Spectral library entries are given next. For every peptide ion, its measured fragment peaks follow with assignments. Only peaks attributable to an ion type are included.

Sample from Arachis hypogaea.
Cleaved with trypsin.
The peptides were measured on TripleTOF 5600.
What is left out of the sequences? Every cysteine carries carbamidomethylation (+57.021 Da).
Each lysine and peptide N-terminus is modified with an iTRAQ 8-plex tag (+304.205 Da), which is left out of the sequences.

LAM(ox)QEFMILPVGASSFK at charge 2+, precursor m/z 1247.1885
[
305.213/22% tag ion
418.290/35% b1
451.317/52% y1
489.340/25% b2
636.372/9% b3
685.425/11% y3
764.425/18% b4
772.451/18% y4
829.465/24% b5-64
876.429/10% b5-17
893.456/18% b5
900.508/31% y6
976.542/10% b6-64
1040.544/25% b6
1078.614/11% y8-18
1096.626/100% y8
1107.569/44% b7-64
1171.586/21% b7
1209.699/28% y9
1215.193/61% prec-64^2
1215.675/23% prec-64^2 M+1
1220.652/24% b8-64
1238.171/14% prec-18^2
1256.671/10% a8
1284.667/14% b8
1322.806/13% y10
1333.743/34% b9-64
1397.737/33% b9
1453.812/11% y11
]
Estimated confidence: near certain, 99%

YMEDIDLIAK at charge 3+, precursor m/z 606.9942
[
136.074/30% immonium Y
305.210/18% tag ion
440.271/13% a1
451.321/25% y1
468.270/66% b1
522.355/60% y2
571.310/10% a2
599.307/21% b2
635.427/30% y3
728.358/10% b3
843.400/35% b4
1071.482/100% b6
1072.471/12% b6 M+1
]
Estimated confidence: near certain, 99%